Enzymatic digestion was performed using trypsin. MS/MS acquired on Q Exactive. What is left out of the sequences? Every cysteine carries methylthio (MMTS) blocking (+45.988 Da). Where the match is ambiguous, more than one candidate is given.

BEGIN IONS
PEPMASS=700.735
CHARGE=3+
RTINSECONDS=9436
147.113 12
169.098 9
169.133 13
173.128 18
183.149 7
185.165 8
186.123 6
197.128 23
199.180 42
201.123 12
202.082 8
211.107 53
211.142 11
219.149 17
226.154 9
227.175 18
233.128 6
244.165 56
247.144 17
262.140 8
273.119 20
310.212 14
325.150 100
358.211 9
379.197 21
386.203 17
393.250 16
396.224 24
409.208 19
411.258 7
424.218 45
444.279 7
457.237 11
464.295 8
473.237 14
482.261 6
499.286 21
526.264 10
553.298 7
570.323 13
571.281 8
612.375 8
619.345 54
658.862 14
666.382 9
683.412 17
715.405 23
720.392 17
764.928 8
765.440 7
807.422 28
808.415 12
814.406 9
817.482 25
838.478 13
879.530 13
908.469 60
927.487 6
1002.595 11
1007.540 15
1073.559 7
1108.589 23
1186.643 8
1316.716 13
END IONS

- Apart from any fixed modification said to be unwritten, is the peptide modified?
  No modification to report.

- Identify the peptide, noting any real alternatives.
  IISNAIAPVITVTSTPLFDK (prob. 99%)

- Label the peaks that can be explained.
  {"147.113": "y1", "199.180": "a2", "227.175": "b2", "262.140": "y2", "273.119": "int SNA", "310.212": "int PVI", "358.211": "int PLF", "386.203": "int ISNA", "409.208": "y3", "411.258": "int PVIT", "473.237": "int PLFD", "482.261": "b5-NH3", "499.286": "b5", "612.375": "b6", "619.345": "y5", "666.382": "b7-NH3", "683.412": "b7", "720.392": "y6", "807.422": "y7", "879.530": "b9", "908.469": "y8", "1007.540": "y9", "1108.589": "y10"}

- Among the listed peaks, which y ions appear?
  y1, y2, y3, y5, y6, y7, y8, y9 and y10.